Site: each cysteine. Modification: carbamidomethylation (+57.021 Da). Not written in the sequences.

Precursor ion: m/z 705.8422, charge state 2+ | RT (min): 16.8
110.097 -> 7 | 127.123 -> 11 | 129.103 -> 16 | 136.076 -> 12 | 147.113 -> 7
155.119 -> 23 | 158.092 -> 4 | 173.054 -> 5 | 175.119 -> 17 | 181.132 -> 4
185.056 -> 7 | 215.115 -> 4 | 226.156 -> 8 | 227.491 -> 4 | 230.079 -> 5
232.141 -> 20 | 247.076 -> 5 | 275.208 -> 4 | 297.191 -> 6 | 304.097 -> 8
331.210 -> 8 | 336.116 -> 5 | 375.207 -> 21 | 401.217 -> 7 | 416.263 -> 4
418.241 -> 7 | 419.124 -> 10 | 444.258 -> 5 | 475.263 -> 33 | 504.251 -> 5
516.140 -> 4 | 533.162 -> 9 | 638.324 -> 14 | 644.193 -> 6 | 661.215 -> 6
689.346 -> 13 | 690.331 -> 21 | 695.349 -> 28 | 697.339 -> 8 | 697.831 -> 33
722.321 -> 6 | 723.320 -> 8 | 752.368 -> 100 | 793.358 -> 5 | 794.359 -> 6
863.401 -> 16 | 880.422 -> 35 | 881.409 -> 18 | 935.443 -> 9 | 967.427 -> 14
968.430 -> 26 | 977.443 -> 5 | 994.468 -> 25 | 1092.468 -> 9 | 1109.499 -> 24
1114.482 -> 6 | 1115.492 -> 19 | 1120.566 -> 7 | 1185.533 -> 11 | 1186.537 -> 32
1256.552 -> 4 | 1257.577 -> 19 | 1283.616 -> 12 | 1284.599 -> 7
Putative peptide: [+26.0157]-KAAFSSASMSGGAGR (0.90)
Modified residues: an acetaldehyde adduct on the N-terminus
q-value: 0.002
Taxon: Bos taurus
Peak assignments: 175.119 y1 +R | 232.141 y2 +G | 504.251 y6 | 722.321 y8 +SM | 793.358 y9 +A | 967.427 y11 +SS | 1114.482 y12 +F | 1185.533 y13 +A | 1256.552 y14 +A | 155.119 b1 +[+26.0157]-K | 226.156 b2 +A | 297.191 b3 +A | 444.258 b4 +F | 994.468 b10 | 158.092 y1-NH3 | 215.115 y2-NH3 | 977.443 b10-NH3 | 127.123 a1 | 416.263 a4 | 697.339 p-NH3++

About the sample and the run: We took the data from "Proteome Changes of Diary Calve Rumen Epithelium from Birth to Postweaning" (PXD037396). Organism of origin: Bos taurus. The study follows how the rumen epithelium of dairy calves changes in protein make-up from birth to after weaning. Male Holstein calves were sampled at day 0, 30, 60 and 90 of age, five per age. Their rumen epithelium was profiled by label-free shotgun proteomics. Sample details: strain: Holstein; material: rumen epithelium. The sample was digested using trypsin. The instrument in this experiment was Q Exactive HF; ions were fragmented by HCD.